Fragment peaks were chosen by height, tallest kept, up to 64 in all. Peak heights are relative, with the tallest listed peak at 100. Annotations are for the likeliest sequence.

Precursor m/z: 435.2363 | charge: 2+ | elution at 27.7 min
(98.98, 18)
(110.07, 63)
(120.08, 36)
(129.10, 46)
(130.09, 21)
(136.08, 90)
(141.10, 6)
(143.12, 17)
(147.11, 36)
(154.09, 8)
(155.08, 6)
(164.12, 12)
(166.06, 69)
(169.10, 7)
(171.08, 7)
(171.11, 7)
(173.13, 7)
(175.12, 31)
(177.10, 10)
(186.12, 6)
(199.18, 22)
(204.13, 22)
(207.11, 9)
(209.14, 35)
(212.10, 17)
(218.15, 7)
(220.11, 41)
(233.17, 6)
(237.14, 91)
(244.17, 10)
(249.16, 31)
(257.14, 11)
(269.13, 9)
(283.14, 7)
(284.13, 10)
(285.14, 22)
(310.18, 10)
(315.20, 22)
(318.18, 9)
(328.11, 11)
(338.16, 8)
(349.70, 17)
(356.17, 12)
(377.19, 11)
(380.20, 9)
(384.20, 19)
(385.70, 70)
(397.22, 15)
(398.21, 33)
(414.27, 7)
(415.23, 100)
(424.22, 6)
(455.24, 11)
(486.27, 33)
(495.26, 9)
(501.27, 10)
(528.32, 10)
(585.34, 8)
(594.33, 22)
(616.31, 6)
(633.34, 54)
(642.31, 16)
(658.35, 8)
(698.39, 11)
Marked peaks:
110.07 imm(H)
120.08 imm(F)
129.10 y1-H2O
130.09 y1-NH3
141.10 int AP-CO
147.11 y1
169.10 int AP
186.12 y2-H2O
204.13 y2
209.14 a2
212.10 int PN
237.14 b2
257.14 int HF-CO
269.13 int PNG
283.14 int APN
285.14 int HF
318.18 y3
356.17 int HFA
377.19 y7-NH3^2
384.20 b3
385.70 y7^2
397.22 y4-H2O
398.21 y4-NH3
415.23 y4
455.24 b4
486.27 y5
616.31 y6-NH3
633.34 y6
Shortlist:
1. VHFAPNGK (prob. 0.99)
Mods: none | Elemental formula: C40H60N12O10 | Monoisotopic mass: 868.4555 Da | Error: +2.9 ppm | Share of listed intensity explained: 57% | Backbone bonds with an ion: 7 of 7 | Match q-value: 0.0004 | Precursor neutral mass: 868.458 Da | Residues whose order the peaks leave open: none

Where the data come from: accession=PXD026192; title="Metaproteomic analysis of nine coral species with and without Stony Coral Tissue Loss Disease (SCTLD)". The sample: organism: Pseudodiploria strigosa; material: coral nubbin (tissue with skeleton). Digestion enzyme: trypsin. Spectra were acquired on Orbitrap Fusion Lumos.